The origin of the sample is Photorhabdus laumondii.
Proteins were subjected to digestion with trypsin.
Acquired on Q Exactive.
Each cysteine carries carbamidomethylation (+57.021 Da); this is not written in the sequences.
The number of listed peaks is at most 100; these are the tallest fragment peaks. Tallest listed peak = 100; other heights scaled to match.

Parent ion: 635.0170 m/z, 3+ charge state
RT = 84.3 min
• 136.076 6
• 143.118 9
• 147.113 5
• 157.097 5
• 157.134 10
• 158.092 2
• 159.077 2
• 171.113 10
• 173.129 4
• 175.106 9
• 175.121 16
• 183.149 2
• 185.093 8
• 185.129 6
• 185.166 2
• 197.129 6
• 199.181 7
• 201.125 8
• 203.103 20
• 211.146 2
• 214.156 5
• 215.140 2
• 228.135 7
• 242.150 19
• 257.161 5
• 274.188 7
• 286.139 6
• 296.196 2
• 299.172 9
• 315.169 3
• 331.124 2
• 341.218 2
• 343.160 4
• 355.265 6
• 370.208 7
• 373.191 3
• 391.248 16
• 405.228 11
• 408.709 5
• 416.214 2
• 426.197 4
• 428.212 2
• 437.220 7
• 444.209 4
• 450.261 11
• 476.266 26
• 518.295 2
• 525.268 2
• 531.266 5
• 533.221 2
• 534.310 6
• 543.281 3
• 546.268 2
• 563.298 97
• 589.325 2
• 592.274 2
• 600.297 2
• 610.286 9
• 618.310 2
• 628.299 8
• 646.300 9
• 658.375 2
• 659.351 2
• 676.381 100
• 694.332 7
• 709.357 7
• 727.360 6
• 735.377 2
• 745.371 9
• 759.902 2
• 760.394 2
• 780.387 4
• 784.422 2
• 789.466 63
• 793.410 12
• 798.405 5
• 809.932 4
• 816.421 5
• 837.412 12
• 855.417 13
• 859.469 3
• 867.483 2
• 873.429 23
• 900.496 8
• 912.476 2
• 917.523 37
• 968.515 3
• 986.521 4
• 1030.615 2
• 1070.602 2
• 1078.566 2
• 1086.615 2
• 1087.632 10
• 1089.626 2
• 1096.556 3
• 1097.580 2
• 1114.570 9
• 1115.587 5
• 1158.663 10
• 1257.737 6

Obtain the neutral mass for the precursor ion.
1902.029 Da, where the mass equals 3 times (m/z − 1.00728).

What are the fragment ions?
175.121 -> y1 +R | 274.188 -> y2 +V | 405.228 -> y3 +M | 476.266 -> y4 +A | 563.298 -> y5 +S | 676.381 -> y6 +L | 789.466 -> y7 +I | 917.523 -> y8 +Q | 1030.615 -> y9 +L | 1087.632 -> y10 +G | 1158.663 -> y11 +A | 1257.737 -> y12 +V | 203.103 -> b2 +TT | 533.221 -> b6 | 646.300 -> b7 +I | 745.371 -> b8 +V | 816.421 -> b9 +A | 873.429 -> b10 +G | 986.521 -> b11 +L | 1114.570 -> b12 +Q | 158.092 -> y1-NH3 | 257.161 -> y2-NH3 | 546.268 -> y5-NH3 | 658.375 -> y6-H2O | 659.351 -> y6-NH3 | 900.496 -> y8-NH3 | 450.261 -> y8-H2O++ | 1070.602 -> y10-NH3 | 185.093 -> b2-H2O | 286.139 -> b3-H2O | 343.160 -> b4-H2O | 628.299 -> b7-H2O | 727.360 -> b8-H2O | 798.405 -> b9-H2O | 855.417 -> b10-H2O | 968.515 -> b11-H2O | 1096.556 -> b12-H2O | 175.106 -> a2 | 618.310 -> a7 | 143.118 -> internal-GI-CO | 159.077 -> internal-TG | 171.113 -> internal-GI | 173.129 -> internal-LS-CO | 201.125 -> internal-LS | 214.156 -> internal-LQ-CO | 228.135 -> internal-VAG | 242.150 -> internal-LQ | 299.172 -> internal-GLQ | 331.124 -> internal-TGDG | 341.218 -> internal-GIVA | 370.208 -> internal-AGLQ | 1115.587 -> b12 isotope

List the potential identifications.
TTTGDGIVAGLQILSAMVR, 99%